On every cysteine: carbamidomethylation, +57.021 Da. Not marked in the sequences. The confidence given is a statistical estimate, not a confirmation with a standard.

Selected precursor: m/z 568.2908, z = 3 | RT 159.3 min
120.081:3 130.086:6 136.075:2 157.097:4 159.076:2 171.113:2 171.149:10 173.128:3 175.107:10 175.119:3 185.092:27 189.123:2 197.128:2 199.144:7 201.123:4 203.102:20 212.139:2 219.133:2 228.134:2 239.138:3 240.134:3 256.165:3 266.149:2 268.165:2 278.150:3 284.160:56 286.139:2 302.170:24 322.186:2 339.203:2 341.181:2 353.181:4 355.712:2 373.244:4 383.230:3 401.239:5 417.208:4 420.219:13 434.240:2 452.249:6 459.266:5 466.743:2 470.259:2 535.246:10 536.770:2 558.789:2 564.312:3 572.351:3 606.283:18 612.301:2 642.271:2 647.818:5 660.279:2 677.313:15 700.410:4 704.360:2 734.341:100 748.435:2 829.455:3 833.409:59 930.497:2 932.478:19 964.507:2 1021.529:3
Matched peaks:
mz,ion
175.119,y1 +R
459.266,y4 +NGL
572.351,y5 +I
700.410,y6 +Q
829.455,y7 +E
930.497,y8 +T
660.279,b6
642.271,b6-H2O
Interpretation: QLSDTDITEQINGLR - highly likely, 90%
Calculated monoisotopic mass: 1701.8533 Da
Precursor error: -1.6 ppm
Cleavages seen: 7 of 14
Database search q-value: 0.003

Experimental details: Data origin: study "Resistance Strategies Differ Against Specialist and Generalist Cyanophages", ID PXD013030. The digest was prepared with trypsin. Mass spectrometer: Q Exactive. Fragmentation method: HCD.